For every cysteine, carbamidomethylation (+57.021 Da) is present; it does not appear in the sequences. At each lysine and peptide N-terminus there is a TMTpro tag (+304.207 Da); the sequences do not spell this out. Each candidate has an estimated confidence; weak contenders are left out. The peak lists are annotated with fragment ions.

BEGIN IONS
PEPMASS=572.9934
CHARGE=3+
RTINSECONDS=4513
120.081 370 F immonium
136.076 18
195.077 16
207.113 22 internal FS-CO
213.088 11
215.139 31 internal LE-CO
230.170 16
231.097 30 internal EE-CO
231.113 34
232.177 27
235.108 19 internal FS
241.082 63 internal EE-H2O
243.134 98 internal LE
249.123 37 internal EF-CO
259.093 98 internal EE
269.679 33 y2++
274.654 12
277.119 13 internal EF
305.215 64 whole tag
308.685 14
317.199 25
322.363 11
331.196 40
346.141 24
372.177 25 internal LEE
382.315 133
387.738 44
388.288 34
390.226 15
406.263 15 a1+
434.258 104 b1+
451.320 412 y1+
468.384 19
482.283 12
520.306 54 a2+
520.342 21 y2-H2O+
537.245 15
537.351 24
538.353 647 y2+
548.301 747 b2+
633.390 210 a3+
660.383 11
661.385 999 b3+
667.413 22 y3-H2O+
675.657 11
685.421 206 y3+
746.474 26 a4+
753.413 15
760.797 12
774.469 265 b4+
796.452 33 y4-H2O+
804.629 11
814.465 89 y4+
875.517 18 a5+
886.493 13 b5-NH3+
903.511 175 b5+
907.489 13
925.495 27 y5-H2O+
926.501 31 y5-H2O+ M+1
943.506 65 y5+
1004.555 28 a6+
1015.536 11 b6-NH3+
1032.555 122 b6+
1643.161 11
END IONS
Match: ENILEEFSK (confidence 99%)
Calculated monoisotopic mass: 1715.9591 Da
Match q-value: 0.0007
Protein: Heterogeneous nuclear ribonucleoprotein Q (Hnrnpr, Q8VHM5)
Taxon: Mus musculus
Measured neutral mass: 1715.958 Da
Residues whose order the peaks leave open: none

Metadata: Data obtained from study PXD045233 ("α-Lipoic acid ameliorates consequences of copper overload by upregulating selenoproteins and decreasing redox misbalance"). The sample is from Mus musculus. The sample: strain: 3T3-L1; material: preadipocytes; method: TMTpro labelling, no fractionation. Protein cleavage by trypsin. Fragmented using HCD.